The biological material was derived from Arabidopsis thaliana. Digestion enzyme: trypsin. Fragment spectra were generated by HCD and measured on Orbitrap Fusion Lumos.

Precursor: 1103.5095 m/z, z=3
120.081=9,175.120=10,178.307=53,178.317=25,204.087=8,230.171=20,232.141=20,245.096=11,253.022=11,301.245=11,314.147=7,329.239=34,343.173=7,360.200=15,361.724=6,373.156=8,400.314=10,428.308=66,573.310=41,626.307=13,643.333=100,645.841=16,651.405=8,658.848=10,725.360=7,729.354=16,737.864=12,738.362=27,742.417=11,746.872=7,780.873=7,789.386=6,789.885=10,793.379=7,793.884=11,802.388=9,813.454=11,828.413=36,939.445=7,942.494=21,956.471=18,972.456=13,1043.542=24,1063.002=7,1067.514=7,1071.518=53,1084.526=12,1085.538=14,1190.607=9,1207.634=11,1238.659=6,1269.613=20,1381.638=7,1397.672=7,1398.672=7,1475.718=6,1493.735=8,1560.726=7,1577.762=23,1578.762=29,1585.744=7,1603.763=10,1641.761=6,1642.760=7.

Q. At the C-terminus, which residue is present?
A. R = arginine.

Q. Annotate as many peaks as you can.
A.
- 120.081: imm F
- 175.120: y1
- 230.171: cleaved tag
- 232.141: y2
- 245.096: int PM(ox)
- 301.245: a1
- 314.147: int QGQ
- 329.239: b1
- 343.173: y3-NH3
- 360.200: y3
- 373.156: int QPM(ox)
- 400.314: a2
- 428.308: b2
- 626.307: y5-NH3
- 643.333: y5
- 742.417: b5
- 813.454: b6
- 828.413: y7
- 939.445: y8-NH3
- 942.494: b7
- 956.471: y8
- 1043.542: b8
- 1067.514: y9-NH3
- 1084.526: y9
- 1085.538: y9 isotope
- 1190.607: b9
- 1269.613: y11
- 1397.672: y12
- 1398.672: y12 isotope
- 1577.762: y14-CH4SO
- 1578.762: y14-CH4SO isotope
- 1603.763: b13-CH4SO
- 1641.761: y14
- 1642.760: y14 isotope

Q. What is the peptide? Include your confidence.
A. (tmt)-VVPGC(cam)AETFM(ox)DSQPM(ox)QGQQQGQPWQGR
Posterior probability: 99%
Close rivals: none in contention

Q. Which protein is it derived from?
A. 12S seed storage protein CRC (CRC, Q96318), residues 109 to 135 (not unique: other genes encoding it, 2).

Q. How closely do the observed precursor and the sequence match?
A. m/z (calc) = 1103.5077; error = +1.7 ppm.

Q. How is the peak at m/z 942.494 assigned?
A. That's b7 at m/z 942.494, in other words the first 7 residues (VVPGCAE), charge 1+.